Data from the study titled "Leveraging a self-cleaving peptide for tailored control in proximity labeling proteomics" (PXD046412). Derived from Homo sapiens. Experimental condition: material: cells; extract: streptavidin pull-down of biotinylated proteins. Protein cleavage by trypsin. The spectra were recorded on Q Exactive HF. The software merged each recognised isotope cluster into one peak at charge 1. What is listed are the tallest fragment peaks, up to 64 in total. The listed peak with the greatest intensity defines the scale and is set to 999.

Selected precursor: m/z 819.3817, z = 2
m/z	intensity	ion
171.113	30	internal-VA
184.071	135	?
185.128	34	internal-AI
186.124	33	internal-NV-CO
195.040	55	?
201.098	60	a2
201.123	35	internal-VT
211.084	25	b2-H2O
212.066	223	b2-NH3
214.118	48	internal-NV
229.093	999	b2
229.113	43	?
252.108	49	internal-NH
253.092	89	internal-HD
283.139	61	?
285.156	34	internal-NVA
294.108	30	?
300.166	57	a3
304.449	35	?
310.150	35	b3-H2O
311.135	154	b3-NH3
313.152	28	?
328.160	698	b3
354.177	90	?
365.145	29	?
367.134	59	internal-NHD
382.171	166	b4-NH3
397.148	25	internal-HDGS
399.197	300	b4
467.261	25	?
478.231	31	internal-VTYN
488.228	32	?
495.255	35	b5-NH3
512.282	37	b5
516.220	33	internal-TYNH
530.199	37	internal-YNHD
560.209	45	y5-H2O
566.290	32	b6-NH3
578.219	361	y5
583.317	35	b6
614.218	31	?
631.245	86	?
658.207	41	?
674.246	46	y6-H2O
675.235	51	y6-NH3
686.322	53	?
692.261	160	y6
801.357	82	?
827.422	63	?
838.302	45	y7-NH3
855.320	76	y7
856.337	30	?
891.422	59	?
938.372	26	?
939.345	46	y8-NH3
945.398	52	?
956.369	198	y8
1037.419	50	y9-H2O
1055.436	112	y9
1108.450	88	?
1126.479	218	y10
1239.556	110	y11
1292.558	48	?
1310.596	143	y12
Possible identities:
1) NNVAIAVTYNHDGSY [very strong, 99%]
PTMs: none; Formula: C71H104N20O25; Precursor error: +0.4 ppm; Share of listed intensity explained: 81%; From protein: Methylcrotonoyl-CoA carboxylase subunit alpha, mitochondrial (MCCC1, Q96RQ3); Protein positions: 560-574; Species: Homo sapiens; Observed mass: 1636.749 Da; Cleavage: one end was not made by the enzyme; Order not fixed by the main ion series: H11-Y15